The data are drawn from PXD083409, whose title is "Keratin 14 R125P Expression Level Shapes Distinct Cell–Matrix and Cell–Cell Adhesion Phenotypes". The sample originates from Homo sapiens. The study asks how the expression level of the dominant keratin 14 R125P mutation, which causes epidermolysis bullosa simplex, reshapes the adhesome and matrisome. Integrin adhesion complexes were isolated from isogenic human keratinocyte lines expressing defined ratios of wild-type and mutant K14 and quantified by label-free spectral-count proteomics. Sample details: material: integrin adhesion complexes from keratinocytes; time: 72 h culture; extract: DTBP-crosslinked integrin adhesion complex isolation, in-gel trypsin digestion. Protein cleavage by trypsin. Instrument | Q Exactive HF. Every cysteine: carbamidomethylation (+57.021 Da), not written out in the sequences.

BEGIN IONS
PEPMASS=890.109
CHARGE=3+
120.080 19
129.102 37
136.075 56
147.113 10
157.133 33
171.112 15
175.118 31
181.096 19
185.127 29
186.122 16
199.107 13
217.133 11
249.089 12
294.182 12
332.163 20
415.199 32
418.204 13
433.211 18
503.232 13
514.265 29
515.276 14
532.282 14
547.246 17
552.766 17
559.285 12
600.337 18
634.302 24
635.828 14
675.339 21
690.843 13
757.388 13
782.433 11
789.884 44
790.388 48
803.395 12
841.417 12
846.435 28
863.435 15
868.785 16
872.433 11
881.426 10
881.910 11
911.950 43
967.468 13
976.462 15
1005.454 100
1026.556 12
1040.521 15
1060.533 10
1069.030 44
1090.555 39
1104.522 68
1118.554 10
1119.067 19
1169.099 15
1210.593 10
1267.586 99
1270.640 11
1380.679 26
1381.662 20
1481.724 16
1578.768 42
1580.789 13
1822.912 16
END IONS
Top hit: ALM[Oxidation]TVGKEPFPTIYVDSQKENER [highly likely]
Mods: oxidation on M3
Formula: C117H186N30O39S
Theoretical neutral mass: 2667.3214 Da
Backbone bonds with an ion: 19 of 22
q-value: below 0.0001
From protein: Asparagine--tRNA ligase, cytoplasmic (NARS1, O43776)
Residues: 32-54
Species: Homo sapiens
Ion assignments:
m/z 120.080: Imm-F
m/z 136.075: Imm-Y
m/z 157.133: a2
m/z 171.112: int. PT-CO
m/z 175.118: y1
m/z 181.096: int. PT-H2O
m/z 185.127: b2
m/z 186.122: int. GK
m/z 199.107: int. PT
m/z 249.089: int. M[Oxidation]T
m/z 332.163: b3
m/z 415.199: b4-H2O
m/z 418.204: y3
m/z 433.211: b4
m/z 503.232: y8++
m/z 514.265: b5-H2O
m/z 532.282: b5
m/z 547.246: y4
m/z 552.766: y9++
m/z 634.302: y10++
m/z 635.828: b12-H2O++
m/z 675.339: y5
m/z 690.843: y11++
m/z 789.884: y13++
m/z 790.388: y13++ isotope
m/z 803.395: y6
m/z 846.435: b8
m/z 863.435: y14++
m/z 868.785: p-CH4SO+++
m/z 872.433: y7-H2O
m/z 881.426: b16-NH3++
m/z 911.950: y15++
m/z 967.468: y16-H2O++
m/z 976.462: y16++
m/z 1005.454: y8
m/z 1026.556: b10-CH4SO
m/z 1040.521: y17++
m/z 1060.533: y18-NH3++
m/z 1069.030: y18++
m/z 1090.555: b10
m/z 1104.522: y9
m/z 1118.554: y19++
m/z 1169.099: y20++
m/z 1267.586: y10
m/z 1270.640: b12-H2O
m/z 1380.679: y11
m/z 1481.724: y12
m/z 1578.768: y13
m/z 1822.912: y15